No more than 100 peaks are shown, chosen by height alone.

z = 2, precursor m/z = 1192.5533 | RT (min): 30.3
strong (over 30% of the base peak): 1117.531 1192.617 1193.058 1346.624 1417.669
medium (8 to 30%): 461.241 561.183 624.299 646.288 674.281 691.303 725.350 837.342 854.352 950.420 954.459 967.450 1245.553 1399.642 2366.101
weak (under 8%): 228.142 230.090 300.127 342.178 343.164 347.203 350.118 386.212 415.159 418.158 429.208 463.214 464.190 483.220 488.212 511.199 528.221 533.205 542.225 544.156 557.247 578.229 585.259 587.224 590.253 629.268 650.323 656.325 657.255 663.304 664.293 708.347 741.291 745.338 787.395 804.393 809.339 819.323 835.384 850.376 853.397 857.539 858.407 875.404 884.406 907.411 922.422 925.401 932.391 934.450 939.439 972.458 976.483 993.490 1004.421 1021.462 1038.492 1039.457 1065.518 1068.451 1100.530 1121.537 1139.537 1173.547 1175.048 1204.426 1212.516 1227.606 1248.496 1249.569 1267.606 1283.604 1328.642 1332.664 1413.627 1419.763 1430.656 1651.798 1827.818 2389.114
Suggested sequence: YDANNIYLATQYTQTYNATR
Probability: 99%
Modifications: none | Explained intensity: 60%
Fragment assignments:
300.127	internal ANN
342.178	internal NNI
347.203	y3
415.159	internal DANN
461.241	y4
464.190	b4
561.183	b5-NH3
578.229	b5
624.299	y5
663.304	a6
674.281	b6-NH3
691.303	b6
708.347	y6-NH3
725.350	y6
835.384	y7-H2O
837.342	b7-NH3
853.397	y7
854.352	b7
950.420	b8-NH3
954.459	y8
967.450	b8
1021.462	b9-NH3
1038.492	b9
1100.530	y9-NH3
1117.531	y9
1121.537	b10-H2O
1139.537	b10
1227.606	y10-H2O
1245.553	y10
1249.569	b11-H2O
1267.606	b11
1328.642	y11-H2O
1346.624	y11
1399.642	y12-H2O
1413.627	b12-NH3
1417.669	y12
1430.656	b12

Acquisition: This sample is of Klebsiella pneumoniae subsp. pneumoniae KP5-1 origin. Cleavage enzyme: trypsin. The instrument used was TripleTOF 5600.